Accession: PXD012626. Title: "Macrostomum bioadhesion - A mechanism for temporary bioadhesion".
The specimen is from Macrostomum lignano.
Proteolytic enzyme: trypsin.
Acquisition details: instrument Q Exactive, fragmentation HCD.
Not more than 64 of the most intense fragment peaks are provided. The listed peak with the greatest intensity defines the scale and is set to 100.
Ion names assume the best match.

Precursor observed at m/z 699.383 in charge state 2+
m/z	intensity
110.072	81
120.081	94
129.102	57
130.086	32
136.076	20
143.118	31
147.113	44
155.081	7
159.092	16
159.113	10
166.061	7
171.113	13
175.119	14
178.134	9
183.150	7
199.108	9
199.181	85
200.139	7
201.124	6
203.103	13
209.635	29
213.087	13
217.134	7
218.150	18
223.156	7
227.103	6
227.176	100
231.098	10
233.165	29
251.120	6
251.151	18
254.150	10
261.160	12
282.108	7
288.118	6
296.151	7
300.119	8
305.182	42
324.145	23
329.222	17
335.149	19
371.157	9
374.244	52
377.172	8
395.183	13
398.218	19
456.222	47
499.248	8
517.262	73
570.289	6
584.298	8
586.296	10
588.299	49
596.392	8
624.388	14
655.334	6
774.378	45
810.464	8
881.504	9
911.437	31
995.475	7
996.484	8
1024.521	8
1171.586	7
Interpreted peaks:
| m/z | ion |
|---|---|
| 147.113 | y1 +K |
| 218.150 | y2 +A |
| 305.182 | y3 +S |
| 517.262 | y5 +PD |
| 588.299 | y6 +A |
| 774.378 | y7 +W |
| 911.437 | y8 +H |
| 456.222 | y8(2+) |
| 1024.521 | y9 +I |
| 1171.586 | y10 +F |
| 586.296 | y10(2+) |
| 227.176 | b2 +LL |
| 374.244 | b3 +F |
| 624.388 | b5 +IH |
| 810.464 | b6 +W |
| 881.504 | b7 +A |
| 129.102 | y1-18 |
| 130.086 | y1-17 |
| 200.139 | y2-18 |
| 201.124 | y2-17 |
| 499.248 | y5-18 |
| 570.289 | y6-18 |
| 199.181 | a2 |
| 596.392 | a5 |
| 213.087 | PD internal |
| 223.156 | IH-28 internal |
| 233.165 | LF-28 internal |
| 251.151 | IH internal |
| 261.160 | LF internal |
| 282.108 | PDS-18 internal |
| 296.151 | HW-28 internal |
| 300.119 | PDS internal |
| 324.145 | HW internal |
| 371.157 | APDS internal |
| 395.183 | HWA internal |
| 398.218 | FIH internal |
| 584.298 | FIHW internal |
| 110.072 | imm H |
| 120.081 | imm F |
| 159.092 | imm W |
Shortlist:
  LLFIHWAPDSAK: confident, 99%
Share of listed intensity explained: 80% | Cleavages seen: 9 of 11 | Neutral mass: 1396.751 Da